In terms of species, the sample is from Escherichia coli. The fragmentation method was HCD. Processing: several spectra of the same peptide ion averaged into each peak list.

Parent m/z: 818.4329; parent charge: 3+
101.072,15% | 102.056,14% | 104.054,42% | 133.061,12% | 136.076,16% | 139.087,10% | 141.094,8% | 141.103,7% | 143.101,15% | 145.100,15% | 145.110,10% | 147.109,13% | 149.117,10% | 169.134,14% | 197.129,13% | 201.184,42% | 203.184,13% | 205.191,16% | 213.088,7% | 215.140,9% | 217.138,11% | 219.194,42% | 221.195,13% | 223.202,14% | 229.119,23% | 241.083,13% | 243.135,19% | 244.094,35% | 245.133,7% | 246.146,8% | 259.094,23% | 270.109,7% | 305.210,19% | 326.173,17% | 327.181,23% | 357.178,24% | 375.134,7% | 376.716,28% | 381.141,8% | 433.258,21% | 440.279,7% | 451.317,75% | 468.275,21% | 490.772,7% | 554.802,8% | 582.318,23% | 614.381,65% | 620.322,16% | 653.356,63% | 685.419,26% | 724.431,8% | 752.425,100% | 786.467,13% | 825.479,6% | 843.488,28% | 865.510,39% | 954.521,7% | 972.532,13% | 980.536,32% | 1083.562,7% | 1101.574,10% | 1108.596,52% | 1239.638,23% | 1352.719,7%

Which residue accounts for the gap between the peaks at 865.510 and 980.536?
The gap amounts to 115.026; the matching residue is aspartate (D) at residue mass 115.027.

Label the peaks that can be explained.
y1+ +K(itraq8): 451.32
y2+ +Y: 614.38
y3+ +A: 685.42
y4+ +T: 786.47
y5+ +G: 843.49
y6+ +E: 972.53
y7+ +E: 1101.57
b1+ +(itraq8)-Y: 468.28
b2+ +N: 582.32
b3+ +A: 653.36
b4+ +V: 752.43
b5+ +I: 865.51
b6+ +D: 980.54
b7+ +Q: 1108.60
b8+ +M: 1239.64
b9+ +L: 1352.72
y5-H2O+: 825.48
y6-H2O+: 954.52
y7-H2O+: 1083.56
a1+: 440.28
a4+: 724.43
int. LE-CO: 215.14
int. ML-CO: 217.14
int. ID: 229.12
int. EE-H2O: 241.08
int. LE: 243.14
int. DQ: 244.09
int. ML: 245.13
int. EE: 259.09
int. IDQ: 357.18
int. DQM: 375.13
Imm-Q: 101.07
Imm-E: 102.06
Imm-M: 104.05
Imm-Y: 136.08
cleaved tag: 305.21

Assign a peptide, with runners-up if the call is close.
1. (itraq8)-YNAVIDQMLEEGTAYK(itraq8) [99%]

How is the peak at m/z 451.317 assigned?
You are looking at y1+ at m/z 451.317, which corresponds to the last residue (K), charge 1+.